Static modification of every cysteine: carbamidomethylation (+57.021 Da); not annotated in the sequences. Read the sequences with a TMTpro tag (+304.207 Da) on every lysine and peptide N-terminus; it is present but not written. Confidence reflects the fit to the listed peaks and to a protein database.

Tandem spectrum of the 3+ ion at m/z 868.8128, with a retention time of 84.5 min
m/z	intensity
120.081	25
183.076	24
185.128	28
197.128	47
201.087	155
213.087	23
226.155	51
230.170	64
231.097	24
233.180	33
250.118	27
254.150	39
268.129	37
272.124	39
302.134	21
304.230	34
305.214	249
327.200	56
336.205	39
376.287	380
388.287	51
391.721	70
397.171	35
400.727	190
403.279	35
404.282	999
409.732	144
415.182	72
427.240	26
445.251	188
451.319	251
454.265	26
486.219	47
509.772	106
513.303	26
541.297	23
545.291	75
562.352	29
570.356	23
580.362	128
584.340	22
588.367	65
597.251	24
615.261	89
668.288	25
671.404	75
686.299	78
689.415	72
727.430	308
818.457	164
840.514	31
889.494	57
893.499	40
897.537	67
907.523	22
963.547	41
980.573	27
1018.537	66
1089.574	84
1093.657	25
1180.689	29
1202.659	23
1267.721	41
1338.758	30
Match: VPSTEAEALASSLM[Oxidation]GLFEK (prob. 0.90)
Mods: oxidation on M14 | Formula: C103[13C]14H192N22[15N]4O37S | Theoretical neutral mass: 2603.4014 Da | Error: +5.8 ppm | Explained intensity: 69% | Backbone bonds with an ion: 13 of 18 | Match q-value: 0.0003 | Protein match: Rab GDP dissociation inhibitor beta (Gdi2, P50399) | Species: Rattus norvegicus | Measured neutral mass: 2603.417 Da
Fragment matches:
120.081	25	Imm-F
183.076	24	int EA-H2O
185.128	28	int AL
197.128	47	?
201.087	155	int EA
213.087	23	int TE-H2O
226.155	51	?
230.170	64	?
231.097	24	int TE
233.180	33	?
250.118	27	?
254.150	39	?
268.129	37	?
272.124	39	int AEA
302.134	21	int TEA
304.230	34	?
305.214	249	intact tag
327.200	56	?
336.205	39	?
376.287	380	a(1)
388.287	51	?
391.721	70	?
397.171	35	?
400.727	190	?
403.279	35	?
404.282	999	b(1)
409.732	144	?
415.182	72	int PSTE
427.240	26	?
445.251	188	?
451.319	251	y(1)
454.265	26	?
486.219	47	int PSTEA
509.772	106	?
513.303	26	?
541.297	23	?
545.291	75	?
562.352	29	y(2)-H2O
570.356	23	b(3)-H2O
580.362	128	y(2)
584.340	22	?
588.367	65	b(3)
597.251	24	?
615.261	89	int PSTEAE
668.288	25	?
671.404	75	b(4)-H2O
686.299	78	?
689.415	72	b(4)
727.430	308	y(3)
818.457	164	b(5)
840.514	31	y(4)
889.494	57	b(6)
893.499	40	?
897.537	67	y(5)
907.523	22	?
963.547	41	?
980.573	27	y(6)-CH4SO
1018.537	66	b(7)
1089.574	84	b(8)
1093.657	25	y(7)-CH4SO
1180.689	29	y(8)-CH4SO
1202.659	23	b(9)
1267.721	41	y(9)-CH4SO
1338.758	30	y(10)-CH4SO

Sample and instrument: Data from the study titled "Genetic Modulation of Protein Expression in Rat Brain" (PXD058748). The sample comes from Rattus norvegicus. The protease here was trypsin. Peptides were fragmented with HCD and the spectra were recorded on Orbitrap Fusion.